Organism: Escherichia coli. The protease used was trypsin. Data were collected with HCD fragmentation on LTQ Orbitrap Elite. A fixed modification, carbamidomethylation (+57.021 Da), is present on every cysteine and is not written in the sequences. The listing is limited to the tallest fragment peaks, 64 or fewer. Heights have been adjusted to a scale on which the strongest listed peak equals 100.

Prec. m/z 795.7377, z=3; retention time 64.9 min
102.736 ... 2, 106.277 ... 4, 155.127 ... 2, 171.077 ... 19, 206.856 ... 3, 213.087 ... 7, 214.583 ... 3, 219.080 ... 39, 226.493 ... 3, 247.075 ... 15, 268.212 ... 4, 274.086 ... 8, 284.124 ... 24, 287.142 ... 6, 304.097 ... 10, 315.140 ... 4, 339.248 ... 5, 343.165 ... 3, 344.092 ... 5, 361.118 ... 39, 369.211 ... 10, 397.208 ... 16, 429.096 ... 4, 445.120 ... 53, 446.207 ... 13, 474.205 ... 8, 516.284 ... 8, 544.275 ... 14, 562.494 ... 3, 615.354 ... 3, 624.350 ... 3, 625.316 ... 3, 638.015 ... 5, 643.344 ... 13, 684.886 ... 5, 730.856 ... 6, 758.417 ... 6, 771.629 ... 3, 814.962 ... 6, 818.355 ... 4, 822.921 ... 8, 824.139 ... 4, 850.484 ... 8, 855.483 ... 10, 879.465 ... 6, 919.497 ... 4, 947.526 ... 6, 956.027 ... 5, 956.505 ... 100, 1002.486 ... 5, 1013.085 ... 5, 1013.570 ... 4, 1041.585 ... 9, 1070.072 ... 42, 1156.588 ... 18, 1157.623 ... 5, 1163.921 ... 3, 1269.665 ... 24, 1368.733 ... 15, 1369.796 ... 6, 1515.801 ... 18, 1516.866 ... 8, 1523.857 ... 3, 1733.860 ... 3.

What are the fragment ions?
y1	155.127
y2	268.212
y3	339.248
y7	855.483
y10	1156.588
y11	1269.665
y12	1368.733
y13	1515.801
y13^2	758.417
y14^2	814.962
y17^2	956.505
y20^2	1070.072
b2	247.075
b3	304.097
b4	361.118
b5	474.205
a2	219.080
a5	446.207
PD internal	213.087
PDA internal	284.124
LPDA internal	397.208
PDALF internal	544.275
PDALFV internal	643.344

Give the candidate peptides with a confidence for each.
DMGGLPDALFVIDADHEHIAIK[Label:13C(6)15N(2)] (confidence 0.99)

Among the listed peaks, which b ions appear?
b2, b3, b4 and b5.

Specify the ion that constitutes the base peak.
What appears at m/z 956.505 is y17^2, namely the last 17 residues (PDALFVIDADHEHIAIK), charge 2+.

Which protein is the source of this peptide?
Small ribosomal subunit protein uS2 (rpsB, P0A7V2), residues 153 to 174.